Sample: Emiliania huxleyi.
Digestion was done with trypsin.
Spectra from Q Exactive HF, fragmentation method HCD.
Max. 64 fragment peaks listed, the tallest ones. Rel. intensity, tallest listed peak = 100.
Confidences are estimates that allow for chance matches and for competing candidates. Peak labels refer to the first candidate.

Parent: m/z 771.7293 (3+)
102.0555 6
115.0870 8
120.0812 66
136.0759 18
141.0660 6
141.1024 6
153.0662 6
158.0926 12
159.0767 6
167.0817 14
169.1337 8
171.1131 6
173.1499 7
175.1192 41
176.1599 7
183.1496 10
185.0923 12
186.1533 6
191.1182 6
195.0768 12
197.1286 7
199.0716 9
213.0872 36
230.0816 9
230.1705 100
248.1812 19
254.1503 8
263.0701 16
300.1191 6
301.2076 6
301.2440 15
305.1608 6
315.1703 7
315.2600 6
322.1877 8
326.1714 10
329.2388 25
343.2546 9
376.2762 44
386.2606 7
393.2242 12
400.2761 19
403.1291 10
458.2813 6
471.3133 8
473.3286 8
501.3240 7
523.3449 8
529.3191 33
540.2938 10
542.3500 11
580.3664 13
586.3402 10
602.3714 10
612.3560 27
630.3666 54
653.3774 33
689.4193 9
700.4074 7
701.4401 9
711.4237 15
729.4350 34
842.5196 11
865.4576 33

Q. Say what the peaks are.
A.
  175.1192 y1 +R
  322.1877 y2 +F
  393.2242 y3 +A
  540.2938 y4 +F
  653.3774 y5 +L
  865.4576 y7 +PD
  329.2388 b1 +(+229.16)-V
  400.2761 b2 +A
  529.3191 b3 +E
  630.3666 b4 +T
  729.4350 b5 +V
  842.5196 b6 +L
  158.0926 y1-NH3
  305.1608 y2-NH3
  612.3560 b4-H2O
  711.4237 b5-H2O
  301.2440 a1
  501.3240 a3
  602.3714 a4
  701.4401 a5
  141.0660 GT-H2O internal
  159.0767 GT internal
  171.1131 LG internal
  185.0923 DP-CO internal
  213.0872 DP internal
  263.0701 M(+15.99)D internal
  326.1714 PDL internal
  102.0555 imm E
  120.0812 imm F
  230.1705 tag ion

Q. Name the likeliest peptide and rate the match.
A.
  (+229.16)-VAETVLGTM(+15.99)DADPDLFAFR - secure
Another precursor seems to contribute: (+229.16)-AGIAFVEFESEM(+15.99)QSGVAM(+15.99)GGLQGFK(+229.16)/4 at m/z 770.89, with y1 376.2762, b3 471.3133, y2 523.3449, b4 542.3500, y3 580.3664, b5 689.4193